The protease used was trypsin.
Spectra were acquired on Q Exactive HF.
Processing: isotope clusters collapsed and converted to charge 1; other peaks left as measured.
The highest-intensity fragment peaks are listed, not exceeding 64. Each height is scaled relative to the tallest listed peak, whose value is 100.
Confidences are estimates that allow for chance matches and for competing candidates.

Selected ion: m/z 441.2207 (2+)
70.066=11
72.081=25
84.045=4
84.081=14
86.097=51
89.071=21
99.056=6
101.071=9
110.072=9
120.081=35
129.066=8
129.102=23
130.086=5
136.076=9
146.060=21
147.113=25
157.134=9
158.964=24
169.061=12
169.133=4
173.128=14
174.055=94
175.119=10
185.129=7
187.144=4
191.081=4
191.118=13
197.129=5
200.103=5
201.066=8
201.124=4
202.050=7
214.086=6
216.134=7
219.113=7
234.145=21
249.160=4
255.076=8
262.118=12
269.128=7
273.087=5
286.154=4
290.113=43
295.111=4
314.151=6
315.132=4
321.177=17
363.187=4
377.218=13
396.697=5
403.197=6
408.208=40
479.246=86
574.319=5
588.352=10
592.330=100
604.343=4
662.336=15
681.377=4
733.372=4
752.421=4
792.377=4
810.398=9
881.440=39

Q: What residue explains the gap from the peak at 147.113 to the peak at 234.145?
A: Gap of 87.032 observed, consistent with residue mass 87.032 for serine (S).

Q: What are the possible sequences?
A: {"AW[Dioxidation]LASSSK": "probable, 90%"}

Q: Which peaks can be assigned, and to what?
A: 84.081 (immonium K-NH3), 86.097 (immonium L/I), 129.102 (y1-H2O), 130.086 (y1-NH3), 147.113 (y1), 157.134 (int(LA-CO)), 185.129 (int(LA)), 216.134 (y2-H2O), 234.145 (y2), 262.118 (a2), 290.113 (b2), 321.177 (y3), 396.697 (y7-H2O²⁺), 403.197 (b3), 408.208 (y4), 479.246 (y5), 574.319 (y6-H2O), 592.330 (y6), 810.398 (y7), 881.440 (precursor)

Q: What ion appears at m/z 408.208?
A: Ion y4 is the peak at m/z 408.208: the last 4 residues (SSSK), charge 1+.

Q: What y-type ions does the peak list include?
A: y1, y2, y3, y4, y5, y6 and y7.

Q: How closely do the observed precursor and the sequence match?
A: Calculation gives m/z 441.2218, hence an error of -2.5 ppm.